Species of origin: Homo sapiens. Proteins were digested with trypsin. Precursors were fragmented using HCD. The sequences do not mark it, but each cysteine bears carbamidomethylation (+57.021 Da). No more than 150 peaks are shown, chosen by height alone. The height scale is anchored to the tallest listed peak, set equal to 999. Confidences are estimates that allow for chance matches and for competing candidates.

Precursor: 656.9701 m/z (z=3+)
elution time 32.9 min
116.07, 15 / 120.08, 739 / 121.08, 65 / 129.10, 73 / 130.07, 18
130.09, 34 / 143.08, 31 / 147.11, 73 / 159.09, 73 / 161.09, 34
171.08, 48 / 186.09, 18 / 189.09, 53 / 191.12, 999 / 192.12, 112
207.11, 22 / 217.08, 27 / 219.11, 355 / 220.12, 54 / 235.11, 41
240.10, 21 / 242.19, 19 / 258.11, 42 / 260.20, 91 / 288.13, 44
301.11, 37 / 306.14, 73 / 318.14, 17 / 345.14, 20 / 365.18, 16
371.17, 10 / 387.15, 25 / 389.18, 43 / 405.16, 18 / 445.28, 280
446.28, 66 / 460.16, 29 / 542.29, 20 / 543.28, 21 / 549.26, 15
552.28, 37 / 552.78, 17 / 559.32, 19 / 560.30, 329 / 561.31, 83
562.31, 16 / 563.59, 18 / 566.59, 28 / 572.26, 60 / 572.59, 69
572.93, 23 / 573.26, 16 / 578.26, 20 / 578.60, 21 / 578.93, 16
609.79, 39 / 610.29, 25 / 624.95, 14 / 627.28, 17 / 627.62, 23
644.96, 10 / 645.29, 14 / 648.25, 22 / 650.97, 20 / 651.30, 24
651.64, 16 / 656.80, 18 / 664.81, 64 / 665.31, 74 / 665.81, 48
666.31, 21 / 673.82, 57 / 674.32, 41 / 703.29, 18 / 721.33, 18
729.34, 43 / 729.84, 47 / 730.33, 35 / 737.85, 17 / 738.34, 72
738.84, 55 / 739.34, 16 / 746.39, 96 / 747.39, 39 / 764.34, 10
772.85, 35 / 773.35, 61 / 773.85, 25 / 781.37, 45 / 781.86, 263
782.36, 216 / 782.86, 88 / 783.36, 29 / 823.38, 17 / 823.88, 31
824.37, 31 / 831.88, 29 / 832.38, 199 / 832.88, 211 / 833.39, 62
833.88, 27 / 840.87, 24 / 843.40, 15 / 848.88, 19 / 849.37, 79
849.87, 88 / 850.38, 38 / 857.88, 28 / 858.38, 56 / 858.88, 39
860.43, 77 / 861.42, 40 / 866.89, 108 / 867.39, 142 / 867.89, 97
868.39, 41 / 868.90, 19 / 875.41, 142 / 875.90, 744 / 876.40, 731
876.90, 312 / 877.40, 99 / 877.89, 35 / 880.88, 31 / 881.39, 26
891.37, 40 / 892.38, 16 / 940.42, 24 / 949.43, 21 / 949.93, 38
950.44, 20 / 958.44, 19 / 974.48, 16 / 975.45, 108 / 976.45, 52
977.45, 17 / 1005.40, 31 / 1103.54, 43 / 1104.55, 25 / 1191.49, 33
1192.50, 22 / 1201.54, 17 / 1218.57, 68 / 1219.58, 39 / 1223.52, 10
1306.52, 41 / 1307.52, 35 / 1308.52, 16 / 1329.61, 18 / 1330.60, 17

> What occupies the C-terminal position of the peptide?
Lysine (K)

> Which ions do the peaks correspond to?
147.11  y_1 +K
260.20  y_2 +L
445.28  y_4 +GQ
560.30  y_5 +N(deam)
746.39  y_6 +W
860.43  y_7 +N
975.45  y_8 +D
1103.54  y_9 +K
552.28  y_9^2+
1218.57  y_10 +D
609.79  y_10^2+
673.82  y_11^2+ +Q
738.34  y_12^2+ +E
781.86  y_13^2+ +S
832.38  y_14^2+ +T
875.90  y_15^2+ +S
949.43  y_16^2+ +F
219.11  b_2 +AF
306.14  b_3 +S
1223.52  b_11
129.10  y_1-H2O
130.09  y_1-NH3
242.19  y_2-H2O
543.28  y_5-NH3
365.18  y_6-NH3^2+
843.40  y_7-NH3
1201.54  y_10-NH3
1329.61  y_11-NH3
664.81  y_11-H2O^2+
665.31  y_11-NH3^2+
729.34  y_12-H2O^2+
772.85  y_13-H2O^2+
773.35  y_13-NH3^2+
823.38  y_14-H2O^2+
866.89  y_15-H2O^2+
867.39  y_15-NH3^2+
940.42  y_16-H2O^2+
288.13  b_3-H2O
389.18  b_4-H2O
191.12  a_2
650.97  precursor-H2O^3+
161.09  int ST-CO
171.08  int ST-H2O
186.09  int GQ
189.09  int ST
207.11  int FS-CO
217.08  int SE
235.11  int FS
240.10  int EQ-H2O
258.11  int EQ
301.11  int N(deam)GQ
345.14  int SEQ
405.16  int STSE
460.16  int SEQD
120.08  imm. F
159.09  imm. W
121.08  imm. F isotope
192.12  a_2 isotope
220.12  b_2 isotope
446.28  y_4 isotope
552.78  y_9^2+ isotope
561.31  y_5 isotope
562.31  y_5 2nd isotope
610.29  y_10^2+ isotope
651.30  precursor-H2O^3+ isotope
651.64  precursor-H2O^3+ 2nd isotope
665.81  y_11-NH3^2+ isotope
666.31  y_11-NH3^2+ 2nd isotope
674.32  y_11^2+ isotope
729.84  y_12-H2O^2+ isotope
738.84  y_12^2+ isotope
739.34  y_12^2+ 2nd isotope
747.39  y_6 isotope
773.85  y_13-NH3^2+ isotope
782.36  y_13^2+ isotope
782.86  y_13^2+ 2nd isotope
783.36  y_13^2+ 3rd isotope
823.88  y_14-H2O^2+ isotope
824.37  y_14-H2O^2+ 2nd isotope
832.88  y_14^2+ isotope
833.39  y_14^2+ 2nd isotope
833.88  y_14^2+ 3rd isotope
861.42  y_7 isotope
867.89  y_15-NH3^2+ isotope
868.39  y_15-NH3^2+ 2nd isotope
868.90  y_15-NH3^2+ 3rd isotope
876.40  y_15^2+ isotope
876.90  y_15^2+ 2nd isotope
877.40  y_15^2+ 3rd isotope
949.93  y_16^2+ isotope
950.44  y_16^2+ 2nd isotope
1104.55  y_9 isotope
1219.58  y_10 isotope

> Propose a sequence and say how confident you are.
AFSTSEQDKDNWN(deam)GQLK
P(correct): 0.99